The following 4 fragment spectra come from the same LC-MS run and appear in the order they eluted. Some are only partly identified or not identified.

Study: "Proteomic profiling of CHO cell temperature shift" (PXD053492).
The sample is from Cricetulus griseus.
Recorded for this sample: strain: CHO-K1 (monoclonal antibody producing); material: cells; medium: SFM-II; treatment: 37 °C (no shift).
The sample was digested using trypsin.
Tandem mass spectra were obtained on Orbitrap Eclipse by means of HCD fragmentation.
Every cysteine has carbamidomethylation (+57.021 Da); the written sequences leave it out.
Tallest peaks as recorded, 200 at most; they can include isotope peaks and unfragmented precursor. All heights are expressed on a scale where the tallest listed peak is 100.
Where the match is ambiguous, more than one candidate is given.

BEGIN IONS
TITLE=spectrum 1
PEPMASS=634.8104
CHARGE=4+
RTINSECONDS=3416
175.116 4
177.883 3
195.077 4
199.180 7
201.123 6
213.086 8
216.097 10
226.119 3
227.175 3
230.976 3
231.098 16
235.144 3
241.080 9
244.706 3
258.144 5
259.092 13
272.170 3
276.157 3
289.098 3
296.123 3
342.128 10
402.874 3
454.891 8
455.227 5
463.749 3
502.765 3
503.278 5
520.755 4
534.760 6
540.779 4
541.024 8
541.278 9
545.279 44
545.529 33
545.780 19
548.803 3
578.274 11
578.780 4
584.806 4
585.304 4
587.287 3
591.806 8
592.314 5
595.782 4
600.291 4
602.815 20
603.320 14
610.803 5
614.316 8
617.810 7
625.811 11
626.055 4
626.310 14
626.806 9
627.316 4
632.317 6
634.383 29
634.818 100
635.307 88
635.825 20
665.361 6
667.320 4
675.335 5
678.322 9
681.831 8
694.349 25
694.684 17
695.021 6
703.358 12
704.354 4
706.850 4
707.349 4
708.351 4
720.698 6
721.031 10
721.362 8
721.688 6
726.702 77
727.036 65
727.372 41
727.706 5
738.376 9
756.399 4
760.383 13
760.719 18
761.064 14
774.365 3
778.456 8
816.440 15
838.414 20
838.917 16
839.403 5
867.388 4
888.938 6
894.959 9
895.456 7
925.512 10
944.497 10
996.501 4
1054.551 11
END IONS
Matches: unassigned

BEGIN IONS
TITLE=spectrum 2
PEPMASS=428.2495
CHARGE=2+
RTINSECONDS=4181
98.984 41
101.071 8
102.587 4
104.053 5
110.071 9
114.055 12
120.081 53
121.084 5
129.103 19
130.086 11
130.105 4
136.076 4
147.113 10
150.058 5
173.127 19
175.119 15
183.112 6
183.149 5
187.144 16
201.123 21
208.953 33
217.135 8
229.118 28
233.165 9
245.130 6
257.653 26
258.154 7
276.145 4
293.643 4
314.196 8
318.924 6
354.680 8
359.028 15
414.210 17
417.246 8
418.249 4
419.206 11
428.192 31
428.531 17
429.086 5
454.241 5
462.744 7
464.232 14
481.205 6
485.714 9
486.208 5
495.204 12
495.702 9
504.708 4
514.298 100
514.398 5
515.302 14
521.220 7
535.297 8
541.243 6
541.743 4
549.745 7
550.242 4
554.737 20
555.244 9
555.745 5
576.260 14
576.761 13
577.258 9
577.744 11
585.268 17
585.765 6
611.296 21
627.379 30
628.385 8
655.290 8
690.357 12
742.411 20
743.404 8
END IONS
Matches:
* LDLPIER | 0.80
Fragment assignments: y1 175.12 | a2 201.12 | b2 229.12 | y4 2+ 257.65 | y4 2+ 13C 258.15 | y5 2+ 314.20 | y3 417.25 | y3 13C 418.25 | y4 514.30 | y4 13C 515.30 | y5 627.38 | y5 13C 628.39 | y6 742.41

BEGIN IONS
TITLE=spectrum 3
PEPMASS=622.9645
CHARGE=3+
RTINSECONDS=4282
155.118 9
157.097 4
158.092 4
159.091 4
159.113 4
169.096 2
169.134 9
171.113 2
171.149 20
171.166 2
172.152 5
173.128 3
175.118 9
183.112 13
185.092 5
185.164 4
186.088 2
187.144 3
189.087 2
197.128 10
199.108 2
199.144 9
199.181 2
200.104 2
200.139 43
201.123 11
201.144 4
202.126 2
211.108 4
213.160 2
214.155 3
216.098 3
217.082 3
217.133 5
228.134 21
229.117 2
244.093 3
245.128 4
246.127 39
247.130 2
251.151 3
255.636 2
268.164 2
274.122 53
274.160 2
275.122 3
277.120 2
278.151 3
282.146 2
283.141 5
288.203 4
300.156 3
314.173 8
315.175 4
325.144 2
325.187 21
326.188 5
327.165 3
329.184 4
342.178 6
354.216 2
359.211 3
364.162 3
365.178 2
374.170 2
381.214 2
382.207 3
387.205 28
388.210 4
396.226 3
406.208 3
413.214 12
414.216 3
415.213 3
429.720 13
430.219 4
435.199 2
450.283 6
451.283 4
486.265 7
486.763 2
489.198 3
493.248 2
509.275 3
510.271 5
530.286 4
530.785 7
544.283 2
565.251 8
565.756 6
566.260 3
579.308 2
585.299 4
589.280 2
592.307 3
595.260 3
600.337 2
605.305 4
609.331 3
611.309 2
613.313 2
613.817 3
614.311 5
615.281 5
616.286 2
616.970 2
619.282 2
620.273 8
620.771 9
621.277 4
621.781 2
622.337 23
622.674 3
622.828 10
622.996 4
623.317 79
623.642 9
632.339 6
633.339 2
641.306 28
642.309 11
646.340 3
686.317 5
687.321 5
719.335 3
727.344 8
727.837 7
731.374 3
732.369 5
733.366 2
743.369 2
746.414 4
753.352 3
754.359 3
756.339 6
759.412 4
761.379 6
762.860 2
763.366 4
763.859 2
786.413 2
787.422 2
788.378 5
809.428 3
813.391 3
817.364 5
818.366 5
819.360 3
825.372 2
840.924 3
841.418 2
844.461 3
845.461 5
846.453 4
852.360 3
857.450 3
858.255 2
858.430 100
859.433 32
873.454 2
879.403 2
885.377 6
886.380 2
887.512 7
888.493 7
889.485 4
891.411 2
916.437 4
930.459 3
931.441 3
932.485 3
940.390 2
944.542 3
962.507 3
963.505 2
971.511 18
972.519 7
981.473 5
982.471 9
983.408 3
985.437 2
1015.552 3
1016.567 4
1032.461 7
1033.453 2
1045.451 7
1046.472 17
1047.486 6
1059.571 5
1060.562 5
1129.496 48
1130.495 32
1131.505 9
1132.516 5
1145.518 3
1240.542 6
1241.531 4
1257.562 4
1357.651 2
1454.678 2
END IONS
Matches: no reliable match

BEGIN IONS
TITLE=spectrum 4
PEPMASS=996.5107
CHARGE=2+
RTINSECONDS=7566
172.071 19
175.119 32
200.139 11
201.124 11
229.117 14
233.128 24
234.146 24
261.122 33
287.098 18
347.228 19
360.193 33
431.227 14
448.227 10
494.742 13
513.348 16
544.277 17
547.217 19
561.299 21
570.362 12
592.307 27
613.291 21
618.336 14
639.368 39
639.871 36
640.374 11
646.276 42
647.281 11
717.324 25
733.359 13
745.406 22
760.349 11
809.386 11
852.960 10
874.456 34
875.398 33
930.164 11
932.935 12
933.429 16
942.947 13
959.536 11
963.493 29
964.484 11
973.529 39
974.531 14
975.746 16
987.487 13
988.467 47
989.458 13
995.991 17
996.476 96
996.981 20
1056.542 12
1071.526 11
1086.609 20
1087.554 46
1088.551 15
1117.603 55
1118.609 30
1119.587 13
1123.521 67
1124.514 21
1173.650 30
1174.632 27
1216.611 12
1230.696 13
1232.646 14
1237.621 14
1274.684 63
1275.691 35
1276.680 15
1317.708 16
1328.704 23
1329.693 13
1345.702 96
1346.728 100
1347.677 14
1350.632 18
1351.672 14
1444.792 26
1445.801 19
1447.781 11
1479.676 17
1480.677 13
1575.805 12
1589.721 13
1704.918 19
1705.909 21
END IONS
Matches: not identified
A peptide near this m/z would explain some peaks: HSSTTVFDLVEEYENICGSQVNMLSK/3 at m/z 996.45, with y2 234.15 | y3 347.23 | b6 613.29 | y9 963.49 | b9 988.47 | y10 1123.52